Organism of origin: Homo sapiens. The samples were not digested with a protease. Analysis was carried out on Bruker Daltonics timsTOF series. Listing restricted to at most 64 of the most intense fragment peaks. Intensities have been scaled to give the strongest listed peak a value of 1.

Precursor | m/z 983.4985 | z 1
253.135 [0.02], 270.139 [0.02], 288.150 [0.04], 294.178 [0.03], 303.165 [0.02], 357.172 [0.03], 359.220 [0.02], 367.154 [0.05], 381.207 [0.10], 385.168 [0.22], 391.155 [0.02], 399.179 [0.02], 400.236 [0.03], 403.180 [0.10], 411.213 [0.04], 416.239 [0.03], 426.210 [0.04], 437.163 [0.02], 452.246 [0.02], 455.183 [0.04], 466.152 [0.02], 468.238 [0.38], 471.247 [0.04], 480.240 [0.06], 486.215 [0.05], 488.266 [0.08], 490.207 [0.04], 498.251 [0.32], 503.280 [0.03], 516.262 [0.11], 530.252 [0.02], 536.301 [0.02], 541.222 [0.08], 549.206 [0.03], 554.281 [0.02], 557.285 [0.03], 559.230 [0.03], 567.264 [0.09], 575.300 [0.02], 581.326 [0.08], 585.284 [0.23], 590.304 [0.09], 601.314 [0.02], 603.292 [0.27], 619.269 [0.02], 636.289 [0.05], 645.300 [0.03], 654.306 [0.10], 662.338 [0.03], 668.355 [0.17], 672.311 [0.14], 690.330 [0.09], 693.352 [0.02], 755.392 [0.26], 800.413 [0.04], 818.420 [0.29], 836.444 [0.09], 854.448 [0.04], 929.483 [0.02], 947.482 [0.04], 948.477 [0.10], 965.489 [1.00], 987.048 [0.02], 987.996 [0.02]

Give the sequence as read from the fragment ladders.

In neutral form, the 1+ precursor at m/z 983.4985 has a mass of 982.491 Da.

Beginning at water plus a proton (19.018), read the y ions from the C-terminus:
y2 294.178: +275.160 = a mass that would fit F + K
y3 381.207: +87.029 = S
y4 468.238: +87.031 = S
y5 581.326: +113.088 = L/I
y6 668.355: +87.029 = S
y7 755.392: +87.037 = S
y8 854.448: +99.056 = V
From: last y ion; to: whole peptide (MH+); difference: 129.05 = E

b ladder as read from the N-terminus, with a proton (1.007) as the base:
b(n) 403.180: +402.173 = an open gap
b(n) 516.262: +113.082 = L/I
b(n) 603.292: +87.030 = S
b(n) 690.330: +87.038 = S
b(n) 818.420: +128.090 = K
From the last b ion to the whole peptide (MH+ - H2O): 147.07 = F

Record: peptide EVSSISSKF, matched; mass 982.497 Da, calculated. The steps do not tell L from I, so the letters chosen there are not shown by the ladders.

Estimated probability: 99%
Matched peaks:
ion	m/z
a3	288.15
y2	294.18
int SSK	303.17
y3	381.21
b4-H2O	385.17
b4	403.18
y4	468.24
a5	488.27
b5-H2O	498.25
b5	516.26
a6	575.30
y5	581.33
b6-H2O	585.28
b6	603.29
a7	662.34
y6	668.36
b7-H2O	672.31
b7	690.33
y7	755.39
b8-H2O	800.41
b8	818.42
y8-H2O	836.44
y8	854.45
precursor-H2O	965.49